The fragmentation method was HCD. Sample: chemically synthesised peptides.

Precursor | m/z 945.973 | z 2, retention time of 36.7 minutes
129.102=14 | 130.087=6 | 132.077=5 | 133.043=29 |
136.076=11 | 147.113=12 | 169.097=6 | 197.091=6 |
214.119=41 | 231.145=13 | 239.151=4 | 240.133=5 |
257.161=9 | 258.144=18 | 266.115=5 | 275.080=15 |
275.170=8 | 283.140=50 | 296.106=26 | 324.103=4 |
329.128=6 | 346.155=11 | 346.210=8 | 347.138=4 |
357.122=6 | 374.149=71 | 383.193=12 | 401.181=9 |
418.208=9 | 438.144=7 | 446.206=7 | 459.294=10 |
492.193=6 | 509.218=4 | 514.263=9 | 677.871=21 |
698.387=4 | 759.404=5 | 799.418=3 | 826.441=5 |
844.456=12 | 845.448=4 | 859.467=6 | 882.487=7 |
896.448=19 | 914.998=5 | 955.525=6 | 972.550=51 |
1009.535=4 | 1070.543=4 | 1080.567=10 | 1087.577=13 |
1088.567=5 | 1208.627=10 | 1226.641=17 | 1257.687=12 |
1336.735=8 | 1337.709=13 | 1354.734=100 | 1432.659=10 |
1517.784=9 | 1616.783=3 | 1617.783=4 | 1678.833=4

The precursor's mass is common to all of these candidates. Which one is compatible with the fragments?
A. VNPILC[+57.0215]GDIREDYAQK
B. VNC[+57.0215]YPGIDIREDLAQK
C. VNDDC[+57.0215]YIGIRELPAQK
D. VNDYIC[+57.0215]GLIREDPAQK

B, i.e. VNC[+57.0215]YPGIDIREDLAQK.

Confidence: high
Labelled peaks: 129.102 -> y1-H2O, 130.087 -> y1-NH3, 133.043 -> immonium C(cam), 136.076 -> immonium Y, 147.113 -> y1, 197.091 -> b2-NH3, 214.119 -> b2, 257.161 -> y2-H2O, 258.144 -> y2-NH3, 275.080 -> internal-NC[+57.0215], 275.170 -> y2, 296.106 -> internal-C[+57.0215]Y-CO, 324.103 -> internal-C[+57.0215]Y, 346.155 -> a3, 346.210 -> y3, 357.122 -> b3-NH3, 374.149 -> b3, 383.193 -> internal-PGID, 401.181 -> internal-RED, 438.144 -> internal-NC[+57.0215]Y, 459.294 -> y4, 514.263 -> internal-DIRE, 677.871 -> y12++, 759.404 -> y13++, 859.467 -> y7, 896.448 -> y15++, 955.525 -> y8-NH3, 972.550 -> y8, 1070.543 -> y9-NH3, 1087.577 -> y9, 1257.687 -> y11, 1336.735 -> y12-H2O, 1337.709 -> y12-NH3, 1354.734 -> y12, 1432.659 -> b12, 1517.784 -> y13, 1616.783 -> b14, 1617.783 -> b14 isotope